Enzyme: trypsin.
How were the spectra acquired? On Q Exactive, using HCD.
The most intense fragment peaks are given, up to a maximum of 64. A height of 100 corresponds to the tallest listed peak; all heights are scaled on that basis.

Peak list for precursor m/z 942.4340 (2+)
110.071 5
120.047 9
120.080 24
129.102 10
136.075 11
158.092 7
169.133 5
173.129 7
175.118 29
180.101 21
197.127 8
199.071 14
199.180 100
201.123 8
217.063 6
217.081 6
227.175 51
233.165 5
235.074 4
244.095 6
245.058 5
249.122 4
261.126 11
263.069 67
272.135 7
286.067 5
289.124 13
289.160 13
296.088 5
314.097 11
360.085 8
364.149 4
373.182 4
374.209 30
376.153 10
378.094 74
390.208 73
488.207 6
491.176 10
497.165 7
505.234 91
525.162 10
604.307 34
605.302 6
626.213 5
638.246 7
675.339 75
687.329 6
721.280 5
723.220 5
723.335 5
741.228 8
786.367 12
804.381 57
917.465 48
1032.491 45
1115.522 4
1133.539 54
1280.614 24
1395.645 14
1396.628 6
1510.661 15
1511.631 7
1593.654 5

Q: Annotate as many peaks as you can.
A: 120.08: imm. F, 158.09: y1-17, 175.12: y1, 199.07: internal TD-18, 199.18: a2, 217.08: internal TD, 227.18: b2, 235.07: internal M(+15.99)D-28, 249.12: internal FT, 261.13: internal IM(+15.99), 263.07: internal M(+15.99)D, 272.14: y2-17, 289.16: y2, 364.15: internal DFT, 373.18: y3-17, 374.21: b3, 376.15: internal IM(+15.99)D, 378.09: internal M(+15.99)DD, 390.21: y3, 488.21: y4-17, 491.18: internal IM(+15.99)DD, 505.23: y4, 525.16: internal M(+15.99)DDF, 604.31: y5, 675.34: y6, 687.33: b6-64, 786.37: y7-18, 804.38: y7, 917.47: y8, 1032.49: y9, 1115.52: y10-18, 1133.54: y10, 1280.61: y11, 1395.65: y12, 1510.66: y13

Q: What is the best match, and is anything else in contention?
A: LIM(+15.99)DDFTDLEAVDTNR, 0.99

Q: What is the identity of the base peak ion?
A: Assignment for m/z 199.180: a2, i.e. the first 2 residues (LI), charge 1+, minus CO.

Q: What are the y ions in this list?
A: y1, y2, y3, y4, y5, y6, y7, y8, y9, y10, y11, y12 and y13.

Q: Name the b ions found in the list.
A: b2 and b3.